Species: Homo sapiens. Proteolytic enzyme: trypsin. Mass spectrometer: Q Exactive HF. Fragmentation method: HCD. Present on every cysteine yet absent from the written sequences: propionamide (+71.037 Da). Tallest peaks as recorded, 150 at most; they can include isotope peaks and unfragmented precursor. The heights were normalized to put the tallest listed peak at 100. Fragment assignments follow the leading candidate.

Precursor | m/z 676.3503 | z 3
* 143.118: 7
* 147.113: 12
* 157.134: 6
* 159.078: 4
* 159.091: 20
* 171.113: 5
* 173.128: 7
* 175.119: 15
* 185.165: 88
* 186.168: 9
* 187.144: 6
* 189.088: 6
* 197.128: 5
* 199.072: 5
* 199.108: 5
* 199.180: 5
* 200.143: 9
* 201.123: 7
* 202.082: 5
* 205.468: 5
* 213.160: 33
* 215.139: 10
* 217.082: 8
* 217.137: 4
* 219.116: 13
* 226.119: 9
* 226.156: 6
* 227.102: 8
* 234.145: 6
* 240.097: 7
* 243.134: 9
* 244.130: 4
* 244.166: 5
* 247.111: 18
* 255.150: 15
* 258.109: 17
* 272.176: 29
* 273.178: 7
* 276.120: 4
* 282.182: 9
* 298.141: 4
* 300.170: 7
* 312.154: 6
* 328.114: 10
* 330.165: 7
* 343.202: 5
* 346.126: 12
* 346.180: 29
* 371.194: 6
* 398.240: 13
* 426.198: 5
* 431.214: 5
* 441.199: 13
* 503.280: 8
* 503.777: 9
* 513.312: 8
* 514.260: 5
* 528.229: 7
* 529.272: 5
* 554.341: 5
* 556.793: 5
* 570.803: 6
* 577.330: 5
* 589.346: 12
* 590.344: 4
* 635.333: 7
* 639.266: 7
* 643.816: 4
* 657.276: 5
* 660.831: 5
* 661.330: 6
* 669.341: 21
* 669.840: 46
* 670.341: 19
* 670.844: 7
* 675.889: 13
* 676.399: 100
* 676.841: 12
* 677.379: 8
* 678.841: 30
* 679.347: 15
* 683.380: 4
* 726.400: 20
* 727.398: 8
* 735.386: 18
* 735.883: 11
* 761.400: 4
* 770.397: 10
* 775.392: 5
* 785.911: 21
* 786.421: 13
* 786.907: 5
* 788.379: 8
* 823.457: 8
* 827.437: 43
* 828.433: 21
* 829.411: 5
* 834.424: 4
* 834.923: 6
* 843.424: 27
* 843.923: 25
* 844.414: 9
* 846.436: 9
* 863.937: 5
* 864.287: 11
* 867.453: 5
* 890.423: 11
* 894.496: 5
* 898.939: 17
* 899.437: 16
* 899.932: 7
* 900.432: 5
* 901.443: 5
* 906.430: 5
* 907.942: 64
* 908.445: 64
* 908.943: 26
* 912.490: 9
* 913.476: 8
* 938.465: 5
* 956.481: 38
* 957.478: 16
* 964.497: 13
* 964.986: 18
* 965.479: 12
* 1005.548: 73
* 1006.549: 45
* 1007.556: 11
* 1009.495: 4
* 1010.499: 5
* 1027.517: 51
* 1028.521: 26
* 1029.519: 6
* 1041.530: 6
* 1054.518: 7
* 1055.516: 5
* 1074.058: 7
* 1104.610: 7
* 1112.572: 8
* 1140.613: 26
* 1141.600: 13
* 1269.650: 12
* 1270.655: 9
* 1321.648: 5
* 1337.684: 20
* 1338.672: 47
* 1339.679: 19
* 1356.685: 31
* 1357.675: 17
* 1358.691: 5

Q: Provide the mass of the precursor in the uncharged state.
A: 2026.029 Da [(m/z − 1.00728) × 3].

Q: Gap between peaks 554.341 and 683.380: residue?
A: Observed 129.039, residue mass 129.043, matched to glutamate (E).

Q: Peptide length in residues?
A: The peptide has 19 residues.

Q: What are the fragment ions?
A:
147.113: y(1) +K
244.166: y(2) +P
398.240: y(4) +PG
554.341: y(5) +R
683.380: y(6) +E
827.437: y(8) +GS
956.481: y(9) +E
1027.517: y(10) +A
514.260: y(10)(2+)
1140.613: y(11) +L
570.803: y(11)(2+)
1269.650: y(12) +E
635.333: y(12)(2+)
1356.685: y(13) +S
678.841: y(13)(2+)
735.386: y(14)(2+) +L
785.911: y(15)(2+) +T
843.424: y(16)(2+) +D
907.942: y(17)(2+) +E
964.497: y(18)(2+) +L
213.160: b(2) +VL
863.937: b(16)(2+)
226.156: y(2)-H2O
938.465: y(9)-H2O
1009.495: y(10)-H2O
1010.499: y(10)-NH3
1338.672: y(13)-H2O
669.840: y(13)-H2O(2+)
834.424: y(16)-H2O(2+)
898.939: y(17)-H2O(2+)
185.165: a(2)
173.128: int(LS-CO)
187.144: int(TL-CO)
189.088: int(DT-CO)
197.128: int(TL-H2O)
199.072: int(DT-H2O)
201.123: int(LS)
215.139: int(TL)
217.082: int(DT)
240.097: int(AEG-H2O)
243.134: int(LE)
258.109: int(AEG)
312.154: int(DTL-H2O)
328.114: int(EDT-H2O)
330.165: int(DTL)
346.126: int(EDT)
371.194: int(LAEG)
431.214: int(TLSE)
186.168: a(2) M+1
670.341: y(13)-H2O(2+) M+1
670.844: y(13)-H2O(2+) M+2
679.347: y(13)(2+) M+1
735.883: y(14)(2+) M+1
828.433: y(8) M+1
834.923: y(16)-H2O(2+) M+1
843.923: y(16)(2+) M+1
899.437: y(17)-H2O(2+) M+1
899.932: y(17)-H2O(2+) M+2
900.432: y(17)-H2O(2+) M+3
908.445: y(17)(2+) M+1
908.943: y(17)(2+) M+2
957.478: y(9) M+1
1028.521: y(10) M+1
1029.519: y(10) M+2
1270.655: y(12) M+1
1339.679: y(13)-H2O M+1

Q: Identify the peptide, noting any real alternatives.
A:
1. VLEDTLSELAEGSERPGPK, high, 99%

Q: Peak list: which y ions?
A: y1, y2, y4, y5, y6, y8, y9, y10, y11, y12, y13, y14, y15, y16, y17 and y18.